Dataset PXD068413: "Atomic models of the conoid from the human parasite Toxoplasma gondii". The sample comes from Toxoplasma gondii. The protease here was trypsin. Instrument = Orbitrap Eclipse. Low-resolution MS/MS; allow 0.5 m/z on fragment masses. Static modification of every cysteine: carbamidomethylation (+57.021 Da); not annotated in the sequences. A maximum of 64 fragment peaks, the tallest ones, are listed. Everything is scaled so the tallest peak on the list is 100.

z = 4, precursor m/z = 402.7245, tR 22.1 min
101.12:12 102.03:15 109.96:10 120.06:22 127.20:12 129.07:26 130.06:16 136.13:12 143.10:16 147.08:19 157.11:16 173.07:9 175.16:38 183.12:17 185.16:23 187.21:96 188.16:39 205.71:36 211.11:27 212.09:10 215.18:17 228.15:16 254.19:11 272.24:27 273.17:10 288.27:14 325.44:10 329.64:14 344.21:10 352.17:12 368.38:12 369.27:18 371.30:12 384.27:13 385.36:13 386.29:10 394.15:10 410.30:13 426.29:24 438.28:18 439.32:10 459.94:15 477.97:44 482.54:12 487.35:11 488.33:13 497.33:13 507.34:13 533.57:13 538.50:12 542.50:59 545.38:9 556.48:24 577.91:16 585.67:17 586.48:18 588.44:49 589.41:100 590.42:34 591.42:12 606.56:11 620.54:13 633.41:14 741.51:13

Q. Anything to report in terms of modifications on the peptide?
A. No, none.

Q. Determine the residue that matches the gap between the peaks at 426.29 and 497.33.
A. The residue mass of alanine (A) is 71.04, which matches the gap of 71.04.

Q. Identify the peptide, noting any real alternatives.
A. ARPLSEGRPFAGPPR, probability 99%

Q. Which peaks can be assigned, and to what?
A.
| m/z | ion |
|---|---|
| 120.06 | imm(F) |
| 157.11 | y1-H2O |
| 175.16 | y1 |
| 211.11 | b2-NH3 |
| 228.15 | b2 |
| 272.24 | y2 |
| 369.27 | y3 |
| 371.30 | y7++ or b10+++ |
| 426.29 | y4 |
| 438.28 | b4 |
| 477.97 | y9++ |
| 497.33 | y5 |
| 507.34 | b5-H2O |
| 542.50 | y10++ |
| 556.48 | b10++ |
| 620.54 | b12++ |
| 741.51 | y7 |

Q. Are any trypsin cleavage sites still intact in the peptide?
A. No missed cleavages.

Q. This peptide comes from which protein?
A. Leucine rich repeat-containing protein (TGME49_283860, S8GQV9), residues 392 to 406.

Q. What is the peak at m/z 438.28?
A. m/z 438.28: b4, the first 4 residues (ARPL), charge 1+.

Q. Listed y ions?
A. y1, y2, y3, y4, y5, y7, y9 and y10.